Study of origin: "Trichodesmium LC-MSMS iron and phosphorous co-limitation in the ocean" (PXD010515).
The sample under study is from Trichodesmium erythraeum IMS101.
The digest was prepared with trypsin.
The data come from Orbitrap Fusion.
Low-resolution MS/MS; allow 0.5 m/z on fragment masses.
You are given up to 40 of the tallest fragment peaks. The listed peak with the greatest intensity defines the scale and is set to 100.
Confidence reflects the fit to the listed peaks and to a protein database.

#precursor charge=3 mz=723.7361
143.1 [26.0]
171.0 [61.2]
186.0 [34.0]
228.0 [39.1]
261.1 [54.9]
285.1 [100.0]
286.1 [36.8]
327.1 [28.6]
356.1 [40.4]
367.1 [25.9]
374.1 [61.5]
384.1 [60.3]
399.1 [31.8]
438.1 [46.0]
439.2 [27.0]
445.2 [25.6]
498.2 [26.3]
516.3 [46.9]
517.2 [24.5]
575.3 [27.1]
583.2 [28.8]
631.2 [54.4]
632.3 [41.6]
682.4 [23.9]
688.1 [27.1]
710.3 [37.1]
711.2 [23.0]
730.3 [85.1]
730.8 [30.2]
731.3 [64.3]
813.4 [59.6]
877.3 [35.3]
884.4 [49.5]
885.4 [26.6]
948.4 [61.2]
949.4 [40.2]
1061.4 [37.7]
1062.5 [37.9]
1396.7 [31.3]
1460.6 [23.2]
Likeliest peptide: GLNVVQVPTSLLAM(ox)VDAAIGGK - 99%
Modifications: oxidation on M14
Chemical formula: C95H165N25O30S
Share of listed intensity explained: 57%
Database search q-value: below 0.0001
Protein: 3-dehydroquinate synthase (aroB, Q10V03)
Residues: 122-143
Organism: Trichodesmium erythraeum
Observed mass: 2168.186 Da
Stretches of unproven order: G1-L2, V5-V7, P8-L11, G20-K22
Peak annotations: a2 or b3++ 143.1 | b2 171.0 | y2-H2O 186.0 | y3 261.1 | b3 285.1 | b4-NH3 367.1 | y4 374.1 | b4 384.1 | y5 445.2 | y6-H2O or b10++ 498.2 | y6 516.3 | a6 583.2 | y7 631.2 | b7 710.3 | y8 730.3 | y15++ 730.8 | y9 877.3 | y10 948.4 | y10 M+1 949.4 | y11 1061.4